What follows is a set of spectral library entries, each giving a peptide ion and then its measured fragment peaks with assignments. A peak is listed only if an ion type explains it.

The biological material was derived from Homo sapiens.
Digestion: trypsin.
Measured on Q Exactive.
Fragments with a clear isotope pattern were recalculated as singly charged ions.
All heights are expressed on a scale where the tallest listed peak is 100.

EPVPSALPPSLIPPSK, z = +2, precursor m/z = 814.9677
129.103	12	y1-H2O
130.088	3	y1-NH3
147.114	5	y1
199.110	8	a2
209.094	9	b2-H2O
227.104	8	b2
234.147	2	y2
238.120	14	PSA-H2O internal
256.131	24	PSA internal
282.147	5	PPS internal
298.176	3	a3
308.163	4	b3-H2O
326.173	3	b3
331.201	13	y3
369.218	13	PSAL internal
395.232	16	LPPS internal
405.217	3	b4-H2O
410.243	6	y4-H2O
411.261	2	PSLI internal
428.254	100	y4
466.272	3	PSALP internal
492.248	3	b5-H2O
508.317	46	PPSLI internal
541.341	3	y5
563.288	3	b6-H2O
694.379	2	b7
838.505	4	y8
935.563	53	y9
1303.775	9	y13
How sure: 99%